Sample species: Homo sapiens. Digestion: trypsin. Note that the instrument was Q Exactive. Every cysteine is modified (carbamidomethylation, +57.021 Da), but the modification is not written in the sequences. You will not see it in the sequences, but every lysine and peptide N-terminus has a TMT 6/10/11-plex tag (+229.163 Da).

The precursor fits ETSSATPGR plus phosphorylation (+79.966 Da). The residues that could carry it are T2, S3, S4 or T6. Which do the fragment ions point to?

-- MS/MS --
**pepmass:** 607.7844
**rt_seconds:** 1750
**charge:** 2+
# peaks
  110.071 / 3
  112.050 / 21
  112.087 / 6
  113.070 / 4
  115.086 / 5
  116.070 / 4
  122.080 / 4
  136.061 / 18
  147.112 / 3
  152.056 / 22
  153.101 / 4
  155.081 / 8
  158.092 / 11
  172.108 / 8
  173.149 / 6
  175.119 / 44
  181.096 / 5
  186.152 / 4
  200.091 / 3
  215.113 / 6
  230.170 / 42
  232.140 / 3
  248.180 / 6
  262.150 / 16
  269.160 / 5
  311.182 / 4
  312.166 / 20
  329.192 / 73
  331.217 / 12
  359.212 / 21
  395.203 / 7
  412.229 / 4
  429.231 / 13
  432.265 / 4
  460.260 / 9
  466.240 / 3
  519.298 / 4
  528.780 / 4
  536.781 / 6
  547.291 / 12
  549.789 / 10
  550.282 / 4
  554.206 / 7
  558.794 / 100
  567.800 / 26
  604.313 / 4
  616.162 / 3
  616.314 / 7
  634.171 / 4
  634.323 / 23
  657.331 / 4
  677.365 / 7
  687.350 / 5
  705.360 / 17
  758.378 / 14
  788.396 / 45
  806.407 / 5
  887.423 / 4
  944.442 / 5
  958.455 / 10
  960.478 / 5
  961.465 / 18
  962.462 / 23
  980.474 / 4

ETSSAT(+79.97)PGR, with T6 as the site. For b4 at 634.323 and b5 at 705.360, T6 gives a match and placement on S4 gives none. Supporting ion data: b3 at 547.291, b4 at 634.323 and b5 at 705.360. Fit: T6, not S3. Checked against b3 at 547.291, b4 at 634.323 and b5 at 705.360: T6 fits, no fit for T2.

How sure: very strong
Annotation:
  112.09 imm. R-NH3
  155.08 int. PG
  158.09 y1-NH3
  175.12 y1
  215.11 y2-NH3
  230.17 tag ion
  232.14 y2
  311.18 y3-H2O
  312.17 y3-NH3
  329.19 y3
  331.22 a1
  359.21 b1
  412.23 y4-H3PO4
  432.27 a2
  460.26 b2
  519.30 a3
  547.29 b3
  558.79 precursor-H3PO4++
  616.31 b4-H2O
  634.32 b4
  657.33 y7-H3PO4
  677.37 a5
  687.35 b5-H2O
  705.36 b5
  758.38 y8-H3PO4
  788.40 b6-H3PO4